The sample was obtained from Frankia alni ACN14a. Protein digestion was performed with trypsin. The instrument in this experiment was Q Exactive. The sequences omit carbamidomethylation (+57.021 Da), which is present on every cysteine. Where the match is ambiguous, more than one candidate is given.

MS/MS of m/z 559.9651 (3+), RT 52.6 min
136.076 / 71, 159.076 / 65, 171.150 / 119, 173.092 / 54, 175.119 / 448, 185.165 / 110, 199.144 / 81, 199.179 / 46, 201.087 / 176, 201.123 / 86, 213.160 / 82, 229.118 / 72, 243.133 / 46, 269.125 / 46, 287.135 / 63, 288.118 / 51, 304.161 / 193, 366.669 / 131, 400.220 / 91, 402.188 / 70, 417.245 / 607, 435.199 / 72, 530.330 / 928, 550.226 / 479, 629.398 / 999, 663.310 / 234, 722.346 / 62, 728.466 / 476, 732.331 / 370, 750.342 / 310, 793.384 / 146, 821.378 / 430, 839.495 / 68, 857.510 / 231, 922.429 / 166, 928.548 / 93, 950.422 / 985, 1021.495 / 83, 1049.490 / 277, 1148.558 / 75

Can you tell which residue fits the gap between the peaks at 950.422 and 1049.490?
Gap: 99.068 | Match: valine (V) | Residue mass: 99.068

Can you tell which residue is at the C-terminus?
R, arginine.

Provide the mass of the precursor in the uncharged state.
Evaluating 3 × (m/z − 1.00728) gives 1676.873 Da.

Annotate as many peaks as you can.
175.119 [y1 +R] | 304.161 [y2 +E] | 417.245 [y3 +L] | 530.330 [y4 +L] | 629.398 [y5 +V] | 728.466 [y6 +V] | 857.510 [y7 +E] | 928.548 [y8 +A] | 435.199 [b3 +RYD] | 550.226 [b4 +D] | 663.310 [b5 +L] | 750.342 [b6 +S] | 821.378 [b7 +A] | 950.422 [b8 +E] | 1049.490 [b9 +V] | 1148.558 [b10 +V] | 287.135 [y2-17] | 400.220 [y3-17] | 839.495 [y7-18] | 732.331 [b6-18] | 366.669 [b6-18^2] | 402.188 [b7-18^2] | 722.346 [a6] | 793.384 [a7] | 922.429 [a8] | 1021.495 [a9] | 159.076 [int SA] | 171.150 [int VV-28] | 173.092 [int AE-28] | 185.165 [int VL-28] | 199.144 [int VV] | 201.087 [int AE] | 201.123 [int LS] | 213.160 [int VL] | 229.118 [int DL] | 243.133 [int LE] | 288.118 [int SAE] | 136.076 [Imm-Y]

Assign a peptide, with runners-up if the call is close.
RYDDLSAEVVLLER
Estimated probability: 99%

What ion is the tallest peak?
The ion y5 gives the peak at m/z 629.398; it corresponds to the last 5 residues (VLLER), charge 1+.

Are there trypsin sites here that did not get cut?
Total missed: 1 (after R1).